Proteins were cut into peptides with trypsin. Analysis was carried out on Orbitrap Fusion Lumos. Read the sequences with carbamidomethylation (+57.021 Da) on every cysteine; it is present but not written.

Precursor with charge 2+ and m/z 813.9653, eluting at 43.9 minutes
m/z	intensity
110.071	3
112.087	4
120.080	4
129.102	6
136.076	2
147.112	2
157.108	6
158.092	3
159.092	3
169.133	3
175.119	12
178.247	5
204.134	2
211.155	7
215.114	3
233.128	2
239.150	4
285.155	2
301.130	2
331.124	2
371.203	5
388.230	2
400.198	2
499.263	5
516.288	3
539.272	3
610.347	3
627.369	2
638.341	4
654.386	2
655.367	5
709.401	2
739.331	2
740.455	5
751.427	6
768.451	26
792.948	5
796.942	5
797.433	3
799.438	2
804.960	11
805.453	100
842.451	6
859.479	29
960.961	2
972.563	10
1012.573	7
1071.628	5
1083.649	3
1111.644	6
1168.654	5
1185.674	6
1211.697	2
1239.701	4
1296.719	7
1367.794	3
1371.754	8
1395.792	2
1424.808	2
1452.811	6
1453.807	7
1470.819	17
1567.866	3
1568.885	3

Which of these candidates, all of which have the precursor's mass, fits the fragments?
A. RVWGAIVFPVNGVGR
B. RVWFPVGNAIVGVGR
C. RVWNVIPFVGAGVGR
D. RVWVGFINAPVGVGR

C, that is, RVWNVIPFVGAGVGR. How many b and y ions does each candidate match? 9 for A, 10 for B, 18 for C and 9 for D.

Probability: 0.99
Explained peaks: 175.119 y1; 388.230 y4; 516.288 y6; 859.479 y9; 972.563 y10; 1071.628 y11; 1185.674 y12; 1371.754 y13; 1470.819 y14; 655.367 b5; 768.451 b6; 1012.573 b8; 1111.644 b9; 1168.654 b10; 1239.701 b11; 1296.719 b12; 1395.792 b13; 1452.811 b14; 157.108 y1-H2O; 158.092 y1-NH3; 215.114 y2-NH3; 371.203 y4-NH3; 499.263 y6-NH3; 842.451 y9-NH3; 1453.807 y14-NH3; 239.150 b2-NH3; 539.272 b4-NH3; 638.341 b5-NH3; 751.427 b6-NH3; 627.369 a5; 740.455 a6; 1083.649 a9; 1211.697 a11; 1367.794 a13; 1424.808 a14; 804.960 p-H2O^2; 805.453 p-NH3^2; 285.155 internal VGAG; 301.130 internal WN; 400.198 internal VWN; 112.087 immonium R-NH3; 120.080 immonium F; 159.092 immonium W